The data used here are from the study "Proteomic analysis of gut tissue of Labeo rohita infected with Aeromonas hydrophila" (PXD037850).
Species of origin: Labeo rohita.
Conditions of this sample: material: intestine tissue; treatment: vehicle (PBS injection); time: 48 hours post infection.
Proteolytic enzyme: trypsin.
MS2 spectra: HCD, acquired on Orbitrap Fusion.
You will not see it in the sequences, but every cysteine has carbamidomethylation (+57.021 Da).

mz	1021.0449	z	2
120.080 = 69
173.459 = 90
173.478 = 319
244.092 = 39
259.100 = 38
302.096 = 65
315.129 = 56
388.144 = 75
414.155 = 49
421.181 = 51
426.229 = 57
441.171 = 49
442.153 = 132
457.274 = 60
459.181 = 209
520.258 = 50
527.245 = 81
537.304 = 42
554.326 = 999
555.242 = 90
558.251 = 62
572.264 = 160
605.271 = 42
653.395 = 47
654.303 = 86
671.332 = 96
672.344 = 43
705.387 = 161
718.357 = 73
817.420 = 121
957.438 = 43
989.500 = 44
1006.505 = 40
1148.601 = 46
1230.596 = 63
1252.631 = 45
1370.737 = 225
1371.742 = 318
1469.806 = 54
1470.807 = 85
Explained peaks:
457.274 → y4
554.326 → y5
653.395 → y6
1370.737 → y12
1469.806 → y13
259.100 → b3
388.144 → b4
459.181 → b5
572.264 → b6
671.332 → b7
537.304 → y5-NH3
441.171 → b5-H2O
442.153 → b5-NH3
555.242 → b6-NH3
654.303 → b7-NH3
244.092 → internal-NE
315.129 → internal-NEA
520.258 → internal-CFLV
605.271 → internal-PSICF
718.357 → internal-PSICFL
120.080 → immonium F
1371.742 → y12 isotope
1470.807 → y13 isotope
Top candidate: SGNEAIVPSICFLVPPVNK (99%)
Monoisotopic mass: 2040.0714 Da
Precursor mass error: +1.9 ppm
Residues whose order the peaks leave open: S1-N3, P8-L13, P16-K19